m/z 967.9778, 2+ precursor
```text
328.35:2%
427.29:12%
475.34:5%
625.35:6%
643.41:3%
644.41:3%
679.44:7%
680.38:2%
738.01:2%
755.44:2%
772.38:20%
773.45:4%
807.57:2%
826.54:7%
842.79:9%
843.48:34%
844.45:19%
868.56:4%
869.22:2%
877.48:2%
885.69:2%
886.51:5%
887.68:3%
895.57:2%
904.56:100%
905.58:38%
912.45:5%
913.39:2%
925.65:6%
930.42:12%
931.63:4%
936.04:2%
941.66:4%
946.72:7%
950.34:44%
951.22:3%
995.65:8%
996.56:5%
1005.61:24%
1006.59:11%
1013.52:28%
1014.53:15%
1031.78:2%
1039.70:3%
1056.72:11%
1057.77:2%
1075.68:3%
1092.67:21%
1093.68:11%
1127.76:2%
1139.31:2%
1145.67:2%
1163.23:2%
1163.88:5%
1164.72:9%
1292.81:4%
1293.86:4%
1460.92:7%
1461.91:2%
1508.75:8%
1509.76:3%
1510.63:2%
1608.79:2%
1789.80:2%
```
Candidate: (+57.02)-AAQVSEEASTPQGFNTLK, 75%
Peak identities:
b3	328.35
b4	427.29
y4	475.34
b6-H2O	625.35
b6	643.41
y6	679.44
y6 isotope	680.38
b7-NH3	755.44
b7	772.38
b7 isotope	773.45
y7	807.57
b8-NH3	826.54
b8	843.48
b8 isotope	844.45
y16++	868.56
y8-H2O	886.51
y8-H2O isotope	887.68
y8	904.56
y8 isotope	905.58
b9-H2O	912.45
b9	930.42
y9	1005.61
y9 isotope	1006.59
b10-H2O	1013.52
y10-NH3	1075.68
y10	1092.67
y10 isotope	1093.68
y11-H2O	1145.67
y12	1292.81
b14	1460.92
b14 isotope	1461.91
y14	1508.75
y14 isotope	1509.76

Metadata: The biological source of the sample is Bacillus subtilis subsp. subtilis str. 168. Sample details: strain: 168 trp+; material: cells; extract: Lys-C digest; method: LTQ Orbitrap Elite, CID. Ions fragmented via CID. MS2 resolution: low (0.5 m/z tolerance).